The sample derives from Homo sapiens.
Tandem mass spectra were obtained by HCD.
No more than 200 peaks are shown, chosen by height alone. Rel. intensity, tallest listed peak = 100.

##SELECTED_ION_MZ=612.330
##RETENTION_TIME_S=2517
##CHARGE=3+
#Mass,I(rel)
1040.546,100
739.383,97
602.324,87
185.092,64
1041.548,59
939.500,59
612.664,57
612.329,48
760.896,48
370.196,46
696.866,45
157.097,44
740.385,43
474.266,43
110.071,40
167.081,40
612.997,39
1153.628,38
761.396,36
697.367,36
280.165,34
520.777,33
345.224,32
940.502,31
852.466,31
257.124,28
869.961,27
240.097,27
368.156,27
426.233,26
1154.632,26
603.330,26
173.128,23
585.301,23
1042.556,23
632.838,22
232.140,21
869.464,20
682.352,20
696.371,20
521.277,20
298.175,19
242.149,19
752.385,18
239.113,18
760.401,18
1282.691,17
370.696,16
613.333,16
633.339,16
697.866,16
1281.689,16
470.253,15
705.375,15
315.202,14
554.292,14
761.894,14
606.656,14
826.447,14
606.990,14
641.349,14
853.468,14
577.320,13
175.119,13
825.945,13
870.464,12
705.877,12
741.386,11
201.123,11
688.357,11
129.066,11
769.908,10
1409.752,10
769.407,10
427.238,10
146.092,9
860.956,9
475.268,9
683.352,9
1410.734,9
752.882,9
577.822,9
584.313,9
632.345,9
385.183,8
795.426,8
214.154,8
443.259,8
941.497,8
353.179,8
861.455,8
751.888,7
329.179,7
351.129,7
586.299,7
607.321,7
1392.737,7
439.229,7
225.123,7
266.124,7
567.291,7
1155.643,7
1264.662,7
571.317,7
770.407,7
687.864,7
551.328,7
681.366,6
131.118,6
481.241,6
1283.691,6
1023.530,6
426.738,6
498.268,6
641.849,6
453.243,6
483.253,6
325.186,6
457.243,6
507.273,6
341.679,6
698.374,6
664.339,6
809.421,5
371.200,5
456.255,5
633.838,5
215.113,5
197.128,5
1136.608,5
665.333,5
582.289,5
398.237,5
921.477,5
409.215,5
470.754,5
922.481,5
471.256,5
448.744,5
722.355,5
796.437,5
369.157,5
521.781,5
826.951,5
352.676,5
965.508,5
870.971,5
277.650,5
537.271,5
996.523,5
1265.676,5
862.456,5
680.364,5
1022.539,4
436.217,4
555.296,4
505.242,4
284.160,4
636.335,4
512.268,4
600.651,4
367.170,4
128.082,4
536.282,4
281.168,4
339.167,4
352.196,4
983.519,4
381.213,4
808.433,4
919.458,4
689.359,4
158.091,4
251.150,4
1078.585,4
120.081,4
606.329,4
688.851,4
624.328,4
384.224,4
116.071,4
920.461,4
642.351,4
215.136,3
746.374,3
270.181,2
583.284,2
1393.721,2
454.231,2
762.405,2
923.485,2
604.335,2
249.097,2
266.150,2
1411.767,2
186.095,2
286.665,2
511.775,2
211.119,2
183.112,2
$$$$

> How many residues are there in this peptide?
The peptide is 16 residues long.

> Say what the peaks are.
- 110.07: imm(H)
- 157.10: a2
- 158.09: y1-NH3
- 167.08: b2-H2O
- 173.13: internal-SL-CO
- 175.12: y1
- 183.11: internal-SL-H2O
- 185.09: b2
- 186.10: b2 isotope
- 201.12: internal-SL
- 214.15: internal-LQ-CO
- 215.11: y2-NH3
- 232.14: y2
- 242.15: internal-LQ
- 251.15: internal-LH
- 257.12: internal-QQ
- 266.12: internal-HQ
- 270.18: a3
- 280.17: b3-H2O
- 281.17: b3-H2O isotope
- 298.18: b3
- 329.18: internal-SLQ
- 345.22: y3
- 370.20: y6 2+
- 370.70: y6 2+ isotope
- 371.20: y6 2+ 2nd isotope
- 385.18: internal-QQQ
- 398.24: a4
- 426.23: b4
- 427.24: b4 isotope
- 439.23: internal-TSLH
- 456.26: y4-H2O
- 457.24: y4-NH3
- 470.25: y8 2+
- 470.75: y8 2+ isotope
- 471.26: internal-QQIT
- 474.27: y4
- 475.27: y4 isotope
- 498.27: internal-LQQQ
- 511.78: y9-H2O 2+
- 512.27: y9-NH3 2+
- 520.78: y9 2+
- 521.28: y9 2+ isotope
- 521.78: y9 2+ 2nd isotope
- 536.28: b5-H2O
- 537.27: b5-NH3
- 554.29: b5
- 555.30: b5 isotope
- 577.32: y10 2+
- 577.82: y10 2+ isotope
- 584.31: y5-H2O
- 585.30: y5-NH3
- 586.30: y5-NH3 isotope
- 602.32: y5
- 603.33: y5 isotope
- 604.34: y5 2nd isotope
- 606.33: p-H2O 3+
- 606.66: p-NH3 3+
- 606.99: p-NH3 3+ isotope
- 607.32: p-NH3 3+ 2nd isotope
- 612.33: p 3+
- 612.66: p 3+ isotope
- 613.00: p 3+ 2nd isotope
- 613.33: p 3+ 3rd isotope
- 632.35: y11-H2O 2+
- 632.84: y11-NH3 2+
- 633.34: y11-NH3 2+ isotope
- 633.84: y11-NH3 2+ 2nd isotope
- 641.35: y11 2+
- 641.85: y11 2+ isotope
- 642.35: y11 2+ 2nd isotope
- 664.34: b6-H2O
- 681.37: b12 2+
- 682.35: b6
- 683.35: b6 isotope
- 696.37: y12-H2O 2+
- 696.87: y12-NH3 2+
- 697.37: y12-NH3 2+ isotope
- 697.87: y12-NH3 2+ 2nd isotope
- 698.37: y12-NH3 2+ 3rd isotope
- 705.38: y12 2+
- 705.88: y12 2+ isotope
- 722.36: y6-NH3
- 739.38: y6
- 740.39: y6 isotope
- 741.39: y6 2nd isotope
- 760.40: y13-H2O 2+
- 760.90: y13-NH3 2+
- 761.40: y13-NH3 2+ isotope
- 761.89: y13-NH3 2+ 2nd isotope
- 769.41: y13 2+
- 769.91: y13 2+ isotope
- 770.41: y13 2+ 2nd isotope
- 825.95: y14 2+
- 826.45: y14 2+ isotope
- 826.95: y14 2+ 2nd isotope
- 852.47: y7
- 853.47: y7 isotope
- 860.96: y15-NH3 2+
- 861.46: y15-NH3 2+ isotope
- 869.46: y15 2+
- 869.96: y15 2+ isotope
- 870.46: y15 2+ 2nd isotope
- 870.97: y15 2+ 3rd isotope
- 939.50: y8
- 940.50: y8 isotope
- 965.51: b9-H2O
- 983.52: b9
- 1022.54: y9-H2O
- 1040.55: y9
- 1041.55: y9 isotope
- 1042.56: y9 2nd isotope
- 1078.59: b10-H2O
- 1136.61: y10-NH3
- 1153.63: y10
- 1154.63: y10 isotope
- 1155.64: y10 2nd isotope
- 1264.66: y11-NH3
- 1265.68: y11-NH3 isotope
- 1281.69: y11
- 1282.69: y11 isotope
- 1283.69: y11 2nd isotope
- 1409.75: y12

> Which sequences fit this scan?
1. PSLQQQITSLHQELGR 0.99

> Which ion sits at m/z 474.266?
For m/z 474.266, the assignment is y4: the last 4 residues (ELGR), charge 1+.